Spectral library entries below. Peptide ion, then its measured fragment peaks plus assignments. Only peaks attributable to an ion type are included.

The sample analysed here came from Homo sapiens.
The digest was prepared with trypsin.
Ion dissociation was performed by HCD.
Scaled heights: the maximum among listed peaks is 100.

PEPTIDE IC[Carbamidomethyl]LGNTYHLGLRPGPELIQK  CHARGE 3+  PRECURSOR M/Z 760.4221
1320.796 [8] y12,
1207.727 [14] y11,
1083.587 [24] y19^2,
1003.568 [100] y18^2,
1003.034 [9] b18^2,
995.062 [19] y18-17^2,
959.445 [21] b8,
947.024 [90] y17^2,
946.501 [14] b17^2,
938.517 [18] y17-17^2,
918.515 [15] y16^2,
881.508 [9] y8,
861.491 [17] y15^2,
810.962 [18] y14^2,
729.940 [18] y13^2 isotope,
729.434 [17] y13^2,
723.058 [42] y19^3 isotope,
722.723 [26] y19^3,
387.208 [11] b3,
275.173 [12] y2,
274.124 [88] b2,
258.145 [18] y2-17,
257.162 [12] y2-18,
246.128 [42] a2,
147.114 [14] y1,
136.077 [9] Y immonium,
133.044 [8] C(cam) immonium,
130.087 [8] y1-17,
129.103 [12] y1-18,
110.072 [9] H immonium,
102.056 [9] E immonium
Certainty: 0.99

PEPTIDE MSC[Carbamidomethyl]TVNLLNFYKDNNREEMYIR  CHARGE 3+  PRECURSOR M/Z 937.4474
1340.649 [19] y21^2 isotope,
1340.147 [9] y21^2,
1296.643 [17] y20^2,
1224.592 [7] y9,
1216.619 [37] y19^2,
1208.603 [14] y19-17^2 isotope,
1208.107 [8] y19-17^2,
1166.088 [38] y18^2,
1157.573 [7] y18-17^2,
1116.554 [100] y17^2,
1108.041 [19] y17-17^2,
1059.534 [33] y16^2,
1002.992 [62] y15^2,
994.482 [7] y15-17^2,
946.445 [42] y14^2,
931.439 [9] parent-18^3,
901.443 [6] b8-18,
893.766 [15] y21^3,
889.429 [14] y13^2,
865.086 [38] y20^3 isotope,
864.752 [18] y20^3,
815.892 [14] y12^2,
811.409 [6] y19^3,
806.355 [10] b7,
734.361 [6] y11^2,
670.310 [7] y10^2,
612.796 [13] y9^2,
582.308 [8] y4,
579.233 [5] b5,
561.219 [13] b5-18,
551.236 [6] a5,
480.161 [11] b4,
462.151 [16] b4-18,
379.112 [10] b3,
361.103 [25] b3-18,
349.119 [7] SC[Carbamidomethyl]T internal,
331.109 [7] SC[Carbamidomethyl]T-18 internal,
262.088 [7] C[Carbamidomethyl]T internal,
248.072 [6] SC[Carbamidomethyl] internal,
219.081 [20] b2,
201.125 [7] TV internal,
191.086 [15] a2,
175.120 [17] y1,
133.044 [28] C(cam) immonium,
120.082 [6] F immonium,
104.054 [17] M immonium
Certainty: 0.99